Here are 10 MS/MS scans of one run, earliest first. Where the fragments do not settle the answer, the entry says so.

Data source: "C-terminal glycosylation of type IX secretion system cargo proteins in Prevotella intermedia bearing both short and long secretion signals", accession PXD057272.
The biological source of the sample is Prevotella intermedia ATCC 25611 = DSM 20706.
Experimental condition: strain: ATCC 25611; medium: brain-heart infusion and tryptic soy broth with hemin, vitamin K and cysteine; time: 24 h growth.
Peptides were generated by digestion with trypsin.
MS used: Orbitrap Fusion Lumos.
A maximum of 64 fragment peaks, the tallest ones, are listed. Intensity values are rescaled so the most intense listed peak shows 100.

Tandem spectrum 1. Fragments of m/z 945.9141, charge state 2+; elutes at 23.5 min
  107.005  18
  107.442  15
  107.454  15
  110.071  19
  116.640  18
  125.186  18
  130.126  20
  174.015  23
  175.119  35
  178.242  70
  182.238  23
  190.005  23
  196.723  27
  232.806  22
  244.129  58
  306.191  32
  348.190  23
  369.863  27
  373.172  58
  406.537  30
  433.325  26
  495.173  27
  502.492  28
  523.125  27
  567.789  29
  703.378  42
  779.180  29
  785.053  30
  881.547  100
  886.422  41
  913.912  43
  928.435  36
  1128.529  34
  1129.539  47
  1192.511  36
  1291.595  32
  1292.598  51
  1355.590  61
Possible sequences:
1) SGVEVYM(ox)M(ox)SGDKEEAAR, 0.90
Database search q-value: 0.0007 | Observed mass: 1889.814 Da | Residues whose order the peaks leave open: S1-V3, V5-D11, K12-A16
Annotated peaks: 175.119: y1, 703.378: y6, 244.129: b3, 373.172: b4, 1355.590: y12-CH4SO, 913.912: prec-CH4SO^2+

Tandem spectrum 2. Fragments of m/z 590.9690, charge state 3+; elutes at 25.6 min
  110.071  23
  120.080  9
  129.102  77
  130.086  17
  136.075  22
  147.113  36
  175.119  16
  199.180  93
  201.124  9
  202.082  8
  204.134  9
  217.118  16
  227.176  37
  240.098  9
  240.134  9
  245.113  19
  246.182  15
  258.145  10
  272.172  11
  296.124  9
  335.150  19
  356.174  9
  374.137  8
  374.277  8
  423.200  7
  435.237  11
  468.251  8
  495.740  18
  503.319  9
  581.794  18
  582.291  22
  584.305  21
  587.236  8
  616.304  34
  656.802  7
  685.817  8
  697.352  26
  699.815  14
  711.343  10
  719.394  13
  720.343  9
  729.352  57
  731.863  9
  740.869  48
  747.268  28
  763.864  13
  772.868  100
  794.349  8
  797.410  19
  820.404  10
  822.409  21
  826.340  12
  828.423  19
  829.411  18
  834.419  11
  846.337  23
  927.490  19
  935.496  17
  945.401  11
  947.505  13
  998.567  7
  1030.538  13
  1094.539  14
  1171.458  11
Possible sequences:
1) ILSPEHM(ox)LDSEEKVK, 0.99
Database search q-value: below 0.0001 | Observed mass: 1769.885 Da | Residues whose order the peaks leave open: P4-E5, S10-E11
Annotated peaks: 147.113: y1, 246.182: y2, 374.277: y3, 503.319: y4, 719.394: y6, 834.419: y7, 947.505: y8, 1094.539: y9, 616.304: y10^2+, 729.352: y12^2+, 772.868: y13^2+, 829.411: y14^2+, 227.176: b2, 129.102: y1-H2O, 130.086: y1-NH3, 1030.538: y9-CH4SO, 584.305: y10-CH4SO^2+, 697.352: y12-CH4SO^2+, 720.343: y12-H2O^2+, 740.869: y13-CH4SO^2+, 763.864: y13-H2O^2+, 797.410: y14-CH4SO^2+, 820.404: y14-H2O^2+, 199.180: a2, 201.124: LS internal, 240.134: EK-H2O internal, 258.145: EK internal, 110.071: imm H
Likely interfering peptide: DREQISVVVC(cam)HDC(cam)R (3+, m/z 591.61): 175.119: y1, 335.150: y2, 587.236: y4, 747.268: y5, 828.423: b7, 846.337: y6, 927.490: b8, 945.401: y7

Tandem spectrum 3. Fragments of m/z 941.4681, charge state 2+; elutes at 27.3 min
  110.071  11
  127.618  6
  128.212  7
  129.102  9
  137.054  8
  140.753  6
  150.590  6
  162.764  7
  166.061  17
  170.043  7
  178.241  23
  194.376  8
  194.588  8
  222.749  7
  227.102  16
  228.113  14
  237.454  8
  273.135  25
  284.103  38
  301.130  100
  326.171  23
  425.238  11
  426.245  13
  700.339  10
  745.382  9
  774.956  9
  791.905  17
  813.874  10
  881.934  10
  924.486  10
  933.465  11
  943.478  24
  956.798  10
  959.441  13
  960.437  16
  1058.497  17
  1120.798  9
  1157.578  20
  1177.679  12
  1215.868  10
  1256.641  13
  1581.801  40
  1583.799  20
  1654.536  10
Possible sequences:
1) YHPEVVVVC(cam)VSSHQNK, 0.90
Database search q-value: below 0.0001 | Observed mass: 1880.922 Da | Residues whose order the peaks leave open: Y1-H2, P3-V5, C9-V10, S11-K16
Annotated peaks: 700.339: y6, 959.441: y8, 1058.497: y9, 1157.578: y10, 1256.641: y11, 1581.801: y14, 301.130: b2, 129.102: y1-H2O, 273.135: a2, 326.171: PEV internal, 425.238: PEVV internal, 110.071: imm H, 960.437: y8 M+1

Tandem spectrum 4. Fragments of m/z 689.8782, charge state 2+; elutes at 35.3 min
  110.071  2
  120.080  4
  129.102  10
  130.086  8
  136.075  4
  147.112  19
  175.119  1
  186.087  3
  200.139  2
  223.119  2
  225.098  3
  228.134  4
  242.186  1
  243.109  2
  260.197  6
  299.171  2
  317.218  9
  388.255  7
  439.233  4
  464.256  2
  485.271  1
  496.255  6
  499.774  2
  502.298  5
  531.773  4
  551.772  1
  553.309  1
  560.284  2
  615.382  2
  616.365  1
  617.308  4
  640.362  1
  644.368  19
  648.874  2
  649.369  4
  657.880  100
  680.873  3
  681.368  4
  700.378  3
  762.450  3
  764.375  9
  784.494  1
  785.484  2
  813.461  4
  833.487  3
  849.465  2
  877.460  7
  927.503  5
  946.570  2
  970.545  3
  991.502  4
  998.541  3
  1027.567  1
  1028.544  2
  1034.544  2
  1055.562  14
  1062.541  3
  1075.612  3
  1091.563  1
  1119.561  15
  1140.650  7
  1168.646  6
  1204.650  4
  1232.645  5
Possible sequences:
1) M(ox)RELAFLNAGIK, 0.99
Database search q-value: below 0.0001 | Observed mass: 1377.742 Da | Residues whose order the peaks leave open: none
Annotated peaks: 147.112: y1, 260.197: y2, 317.218: y3, 388.255: y4, 502.298: y5, 615.382: y6, 762.450: y7, 833.487: y8, 946.570: y9, 1075.612: y10, 616.365: y11^2+, 617.308: b5, 764.375: b6, 877.460: b7, 439.233: b7^2+, 991.502: b8, 496.255: b8^2+, 1062.541: b9, 531.773: b9^2+, 1119.561: b10, 560.284: b10^2+, 1232.645: b11, 129.102: y1-H2O, 130.086: y1-NH3, 242.186: y2-H2O, 485.271: y5-NH3, 553.309: b5-CH4SO, 700.378: b6-CH4SO, 813.461: b7-CH4SO, 927.503: b8-CH4SO, 998.541: b9-CH4SO, 1055.562: b10-CH4SO, 551.772: b10-NH3^2+, 1168.646: b11-CH4SO, 849.465: a7, 1034.544: a9, 1091.563: a10, 1204.650: a11, 657.880: prec-CH4SO^2+, 680.873: prec-H2O^2+, 681.368: prec-NH3^2+, 243.109: NAG internal, 299.171: LNA internal, 120.080: imm F

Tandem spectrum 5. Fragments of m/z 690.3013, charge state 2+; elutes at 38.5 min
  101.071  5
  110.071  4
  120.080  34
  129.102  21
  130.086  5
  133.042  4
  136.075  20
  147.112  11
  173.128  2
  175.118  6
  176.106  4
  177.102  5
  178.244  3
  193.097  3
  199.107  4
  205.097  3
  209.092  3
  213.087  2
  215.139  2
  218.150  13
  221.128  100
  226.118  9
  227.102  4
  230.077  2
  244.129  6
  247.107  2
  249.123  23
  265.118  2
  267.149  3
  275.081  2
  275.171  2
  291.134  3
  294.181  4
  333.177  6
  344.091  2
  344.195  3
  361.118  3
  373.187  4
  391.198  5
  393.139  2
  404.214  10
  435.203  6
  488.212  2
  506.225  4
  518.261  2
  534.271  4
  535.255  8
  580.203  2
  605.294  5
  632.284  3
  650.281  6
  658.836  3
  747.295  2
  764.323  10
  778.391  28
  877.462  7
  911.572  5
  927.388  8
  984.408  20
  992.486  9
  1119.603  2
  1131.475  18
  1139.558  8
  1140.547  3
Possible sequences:
1) TFFGYNDMADAK, 0.99
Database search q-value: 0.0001 | Observed mass: 1378.588 Da | Residues whose order the peaks leave open: T1-F2
Annotated peaks: 147.112: y1, 218.150: y2, 333.177: y3, 404.214: y4, 535.255: y5, 650.281: y6, 764.323: y7, 927.388: y8, 984.408: y9, 1131.475: y10, 249.123: b2, 129.102: y1-H2O, 130.086: y1-NH3, 747.295: y7-NH3, 435.203: b4-H2O, 221.128: a2, 177.102: FG-CO internal, 205.097: FG internal, 230.077: ND internal, 361.118: NDM internal, 393.139: YND internal, 120.080: imm F, 136.075: imm Y

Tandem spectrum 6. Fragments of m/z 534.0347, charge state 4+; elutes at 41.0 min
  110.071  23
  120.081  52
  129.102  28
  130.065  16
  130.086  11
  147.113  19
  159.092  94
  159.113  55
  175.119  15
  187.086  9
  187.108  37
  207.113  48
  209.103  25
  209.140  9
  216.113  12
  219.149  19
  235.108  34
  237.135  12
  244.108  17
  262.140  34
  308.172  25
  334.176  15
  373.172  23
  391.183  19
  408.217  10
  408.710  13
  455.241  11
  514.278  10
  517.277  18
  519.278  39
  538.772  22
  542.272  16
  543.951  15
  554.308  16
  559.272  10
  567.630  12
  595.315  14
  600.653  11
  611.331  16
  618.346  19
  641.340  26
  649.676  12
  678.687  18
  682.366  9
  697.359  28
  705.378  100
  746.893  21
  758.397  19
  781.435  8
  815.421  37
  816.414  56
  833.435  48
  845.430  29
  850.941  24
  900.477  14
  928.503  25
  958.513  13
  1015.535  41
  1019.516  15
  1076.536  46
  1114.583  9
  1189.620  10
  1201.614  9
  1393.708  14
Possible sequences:
1) VSFVAHVGFLGWQSVKEDK, 0.99
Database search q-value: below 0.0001 | Observed mass: 2132.110 Da | Residues whose order the peaks leave open: G8-F9
Annotated peaks: 147.113: y1, 262.140: y2, 391.183: y3, 519.278: y4, 618.346: y5, 705.378: y6, 833.435: y7, 1019.516: y8, 1076.536: y9, 538.772: y9^2+, 1189.620: y10, 595.315: y10^2+, 1393.708: y12, 697.359: y12^2+, 746.893: y13^2+, 815.421: y14^2+, 543.951: y14^3+, 850.941: y15^2+, 567.630: y15^3+, 900.477: y16^2+, 600.653: y16^3+, 649.676: y17^3+, 678.687: y18^3+, 187.108: b2, 334.176: b3, 641.340: b6, 758.397: b14^2+, 129.102: y1-H2O, 130.086: y1-NH3, 373.172: y3-H2O, 816.414: y7-NH3, 408.217: y7-H2O^2+, 408.710: y7-NH3^2+, 159.113: a2, 207.113: SF-CO internal, 209.103: AH internal, 209.140: HV-CO internal, 216.113: GW-CO internal, 235.108: SF internal, 237.135: HV internal, 244.108: GW internal, 308.172: VAH internal, 455.241: FVAH internal, 110.071: imm H, 120.081: imm F, 159.092: imm W

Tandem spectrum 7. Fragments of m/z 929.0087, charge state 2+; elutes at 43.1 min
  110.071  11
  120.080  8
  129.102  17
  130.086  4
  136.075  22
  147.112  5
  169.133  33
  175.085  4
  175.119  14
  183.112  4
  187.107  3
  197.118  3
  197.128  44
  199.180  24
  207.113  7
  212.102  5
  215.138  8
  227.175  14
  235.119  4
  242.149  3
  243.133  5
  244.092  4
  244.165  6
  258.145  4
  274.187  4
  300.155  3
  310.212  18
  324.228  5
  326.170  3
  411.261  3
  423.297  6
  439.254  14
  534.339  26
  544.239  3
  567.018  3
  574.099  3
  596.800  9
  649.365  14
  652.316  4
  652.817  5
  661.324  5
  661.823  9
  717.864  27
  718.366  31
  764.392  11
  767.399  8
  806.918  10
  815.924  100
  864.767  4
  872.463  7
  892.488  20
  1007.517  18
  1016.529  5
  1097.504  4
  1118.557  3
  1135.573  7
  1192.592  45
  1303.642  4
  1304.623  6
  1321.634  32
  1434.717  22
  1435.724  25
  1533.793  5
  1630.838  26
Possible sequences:
1) IIPVLEGQDKDDFIVR, 0.99
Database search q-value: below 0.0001 | Observed mass: 1856.003 Da | Residues whose order the peaks leave open: F13-I14
Annotated peaks: 175.119: y1, 274.187: y2, 534.339: y4, 649.365: y5, 764.392: y6, 892.488: y7, 1007.517: y8, 1135.573: y9, 1192.592: y10, 596.800: y10^2+, 1321.634: y11, 661.324: y11^2+, 1434.717: y12, 717.864: y12^2+, 1533.793: y13, 767.399: y13^2+, 1630.838: y14, 815.924: y14^2+, 872.463: y15^2+, 227.175: b2, 324.228: b3, 423.297: b4, 652.316: y11-H2O^2+, 806.918: y14-H2O^2+, 199.180: a2, 169.133: PV-CO internal, 197.128: PV internal, 215.138: LE-CO internal, 243.133: LE internal, 244.092: QD internal, 300.155: LEG internal, 310.212: IPV internal, 439.254: PVLE internal, 120.080: imm F, 652.817: y11-H2O^2+ M+1, 661.823: y11^2+ M+1, 718.366: y12^2+ M+1, 1435.724: y12 M+1

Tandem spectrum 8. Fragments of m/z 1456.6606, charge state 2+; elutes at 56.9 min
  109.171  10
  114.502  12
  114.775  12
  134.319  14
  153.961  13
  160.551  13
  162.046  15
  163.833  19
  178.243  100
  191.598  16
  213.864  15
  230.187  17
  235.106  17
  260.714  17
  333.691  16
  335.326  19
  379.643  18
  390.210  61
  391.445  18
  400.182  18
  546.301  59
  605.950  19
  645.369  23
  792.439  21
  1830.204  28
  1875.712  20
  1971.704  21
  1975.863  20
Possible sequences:
1) AVAGEAGAPFFSM(ox)SGSDFVEM(ox)FVGVGASR, 0.60
Observed mass: 2911.307 Da
Annotated peaks: 390.210: y4, 546.301: y6, 645.369: y7, 792.439: y8

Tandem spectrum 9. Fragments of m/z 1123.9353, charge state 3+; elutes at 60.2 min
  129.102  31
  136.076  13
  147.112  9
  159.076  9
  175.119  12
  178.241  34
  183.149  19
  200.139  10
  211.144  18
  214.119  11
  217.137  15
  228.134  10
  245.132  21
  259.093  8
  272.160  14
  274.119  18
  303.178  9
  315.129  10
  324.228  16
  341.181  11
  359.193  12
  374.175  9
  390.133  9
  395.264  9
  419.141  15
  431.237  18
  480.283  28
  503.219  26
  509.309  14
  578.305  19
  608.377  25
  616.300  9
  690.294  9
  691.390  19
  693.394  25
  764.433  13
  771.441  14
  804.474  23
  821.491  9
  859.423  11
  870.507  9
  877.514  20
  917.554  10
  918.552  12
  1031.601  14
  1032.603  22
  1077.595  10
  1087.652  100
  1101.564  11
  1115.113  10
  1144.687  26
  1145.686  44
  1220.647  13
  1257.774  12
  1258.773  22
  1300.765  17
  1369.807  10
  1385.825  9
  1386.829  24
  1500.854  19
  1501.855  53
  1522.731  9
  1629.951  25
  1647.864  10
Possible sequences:
1) TGISTDDIDGTLTFKLDYINVPILANVYVAK, 0.90
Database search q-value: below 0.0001 | Observed mass: 3368.784 Da | Residues whose order the peaks leave open: T1-G2, T5-D7, I8-I19, N20-V21, P22-I23, N26-V27, Y28-A30
Annotated peaks: 147.112: y1, 480.283: y4, 693.394: y6, 764.433: y7, 877.514: y8, 1087.652: y10, 1300.765: y12, 159.076: b2, 272.160: b3, 359.193: b4, 690.294: b7, 129.102: y1-H2O, 200.139: y2-H2O, 341.181: b4-H2O, 324.228: PIL internal, 395.264: PILA internal, 419.141: STDD internal, 509.309: PILAN internal, 608.377: PILANV internal, 136.076: imm Y
Likely interfering peptide: LMEELKDQILNIILFQQR (2+, m/z 1122.62): 175.119: y1, 245.132: b2, 303.178: y2, 374.175: b3, 431.237: y3, 503.219: b4, 578.305: y4, 616.300: b5, 691.390: y5, 804.474: y6, 859.423: b7, 917.554: y7, 1031.601: y8, 1144.687: y9, 1257.774: y10, 1385.825: y11, 1500.854: y12

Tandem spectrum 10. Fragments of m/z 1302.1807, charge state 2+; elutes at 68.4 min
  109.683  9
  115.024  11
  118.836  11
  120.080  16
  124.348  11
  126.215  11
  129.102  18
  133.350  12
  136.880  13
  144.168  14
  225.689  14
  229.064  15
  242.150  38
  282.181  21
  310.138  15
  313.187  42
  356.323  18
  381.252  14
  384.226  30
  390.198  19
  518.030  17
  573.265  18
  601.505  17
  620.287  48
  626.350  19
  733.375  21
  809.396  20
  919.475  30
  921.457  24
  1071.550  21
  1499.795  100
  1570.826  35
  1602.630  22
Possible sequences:
1) AGIAIAEMYLAPLALADSVLTENEK, 0.90
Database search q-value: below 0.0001 | Observed mass: 2602.347 Da | Residues whose order the peaks leave open: A1-I3, I5-E7, M8-L10, P12-D17, S18-V19, T21-E22, N23-K25
Annotated peaks: 390.198: y3, 620.287: y5, 733.375: y6, 919.475: y8, 1499.795: y14, 1570.826: y15, 242.150: b3, 313.187: b4, 626.350: b7, 129.102: y1-H2O, 282.181: LAP internal